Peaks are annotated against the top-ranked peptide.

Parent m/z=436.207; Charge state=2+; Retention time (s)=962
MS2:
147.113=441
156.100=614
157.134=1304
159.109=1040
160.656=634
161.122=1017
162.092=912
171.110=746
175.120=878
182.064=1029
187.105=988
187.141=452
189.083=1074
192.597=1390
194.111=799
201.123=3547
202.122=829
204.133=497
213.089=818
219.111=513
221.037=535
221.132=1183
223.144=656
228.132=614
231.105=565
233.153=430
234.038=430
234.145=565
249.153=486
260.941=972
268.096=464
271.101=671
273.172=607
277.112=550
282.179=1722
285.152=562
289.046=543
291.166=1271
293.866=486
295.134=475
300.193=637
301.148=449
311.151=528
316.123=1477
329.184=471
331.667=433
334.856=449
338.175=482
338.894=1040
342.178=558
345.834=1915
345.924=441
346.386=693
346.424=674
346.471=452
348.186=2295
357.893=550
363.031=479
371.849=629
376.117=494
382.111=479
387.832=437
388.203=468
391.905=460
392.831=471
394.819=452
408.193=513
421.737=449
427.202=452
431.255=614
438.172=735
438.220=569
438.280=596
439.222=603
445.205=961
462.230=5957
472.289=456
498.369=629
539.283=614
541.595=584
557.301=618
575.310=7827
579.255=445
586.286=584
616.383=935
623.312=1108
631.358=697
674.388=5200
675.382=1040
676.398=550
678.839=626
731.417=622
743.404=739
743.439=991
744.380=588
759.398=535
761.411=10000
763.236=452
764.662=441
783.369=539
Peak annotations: 147.113 [y1], 204.133 [y2], 586.286 [y5], 171.110 [b2], 187.105 [y2-17], 301.148 [y3-17], 427.202 [prec-18(2+)]
Potential peptides:
1. AVDHMNGK - 0.90
Modified residues: none; Monoisotopic mass: 870.4018 Da; Matched intensity: 4%; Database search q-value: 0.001; Precursor neutral mass: 870.399 Da

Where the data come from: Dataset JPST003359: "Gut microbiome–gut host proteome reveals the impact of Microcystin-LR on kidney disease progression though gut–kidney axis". Conditions of this sample: treatment: no microcystin-LR. Enzyme: trypsin.